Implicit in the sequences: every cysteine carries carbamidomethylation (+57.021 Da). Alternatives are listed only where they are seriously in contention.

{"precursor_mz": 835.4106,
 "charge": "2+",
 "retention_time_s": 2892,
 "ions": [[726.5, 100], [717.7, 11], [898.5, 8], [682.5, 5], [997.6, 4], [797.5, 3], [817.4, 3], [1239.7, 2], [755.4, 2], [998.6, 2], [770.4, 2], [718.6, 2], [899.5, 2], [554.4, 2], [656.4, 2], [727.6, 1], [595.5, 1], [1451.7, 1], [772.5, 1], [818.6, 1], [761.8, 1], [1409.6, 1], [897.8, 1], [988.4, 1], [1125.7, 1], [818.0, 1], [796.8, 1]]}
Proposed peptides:
- FAPDNQVTDSSQLNK[Label:13C(6)] | confident
Monoisotopic mass: 1668.8051 Da; Bonds covered: 6 of 14; Source protein: Regulatory protein SIR3 (SIR3, P06701); Organism: Saccharomyces cerevisiae
Assignments: 682.5 (y_6), 797.5 (y_7), 898.5 (y_8), 997.6 (y_9), 1239.7 (y_11), 726.5 (y_13^2), 772.5 (b_7), 717.7 (y_13-18^2), 656.4 (b_6-17), 755.4 (b_7-17), 899.5 (y_8+i), 998.6 (y_9+i)

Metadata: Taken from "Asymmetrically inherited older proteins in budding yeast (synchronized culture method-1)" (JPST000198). This one is from Saccharomyces cerevisiae. Sample details: material: mother cells; treatment: alpha-factor synchronization; time: one cell cycle after G1 release; fraction: fraction 2. Proteins were cut into peptides with trypsin. Acquired on LTQ Orbitrap. The fragment scans are low resolution (about ±0.5 m/z).